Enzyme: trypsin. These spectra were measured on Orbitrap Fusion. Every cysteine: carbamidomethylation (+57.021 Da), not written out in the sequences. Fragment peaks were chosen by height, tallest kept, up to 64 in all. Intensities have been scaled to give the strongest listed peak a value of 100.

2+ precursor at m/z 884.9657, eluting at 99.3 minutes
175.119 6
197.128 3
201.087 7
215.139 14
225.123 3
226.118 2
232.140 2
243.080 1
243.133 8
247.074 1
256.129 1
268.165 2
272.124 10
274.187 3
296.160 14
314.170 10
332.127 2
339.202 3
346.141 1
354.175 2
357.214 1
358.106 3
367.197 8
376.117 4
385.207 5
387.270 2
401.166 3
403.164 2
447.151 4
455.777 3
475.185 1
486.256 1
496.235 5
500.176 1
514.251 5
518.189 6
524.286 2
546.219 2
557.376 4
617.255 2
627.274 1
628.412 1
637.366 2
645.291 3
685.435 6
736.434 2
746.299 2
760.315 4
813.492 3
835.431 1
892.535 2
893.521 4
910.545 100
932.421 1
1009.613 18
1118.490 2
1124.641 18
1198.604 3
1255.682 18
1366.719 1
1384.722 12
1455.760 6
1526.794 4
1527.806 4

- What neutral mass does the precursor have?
  It comes to 1767.917 Da, via (m/z − 1.00728) × 2.

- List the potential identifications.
  EIAAEMDVPQGAGLIVR
Confidence in the match: 99%
Close rivals: none

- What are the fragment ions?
  - 175.119: y1
- 197.128: int(VP)
- 201.087: int(AE)
- 215.139: a2
- 225.123: b2-H2O
- 226.118: int(PQ)
- 243.133: b2
- 247.074: int(MD)
- 272.124: int(AAE)
- 274.187: y2
- 296.160: b3-H2O
- 314.170: b3
- 332.127: int(AEM)
- 346.141: int(MDV)
- 354.175: int(PQGA)
- 357.214: a4
- 358.106: int(EMD-H2O)
- 367.197: b4-H2O
- 376.117: int(EMD)
- 385.207: b4
- 387.270: y3
- 403.164: int(AAEM)
- 447.151: int(AEMD)
- 455.777: y9++
- 475.185: int(EMDV)
- 486.256: a5
- 496.235: b5-H2O
- 514.251: b5
- 557.376: y5
- 627.274: b6-H2O
- 628.412: y6
- 645.291: b6
- 685.435: y7
- 760.315: b7
- 813.492: y8
- 893.521: y9-NH3
- 910.545: y9
- 1009.613: y10
- 1124.641: y11
- 1255.682: y12
- 1366.719: y13-H2O
- 1384.722: y13
- 1455.760: y14
- 1526.794: y15
- 1527.806: y15 iso1

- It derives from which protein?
  Ribonuclease E (rne, Q5LS75, Ruegeria pomeroyi), residues 347 to 363.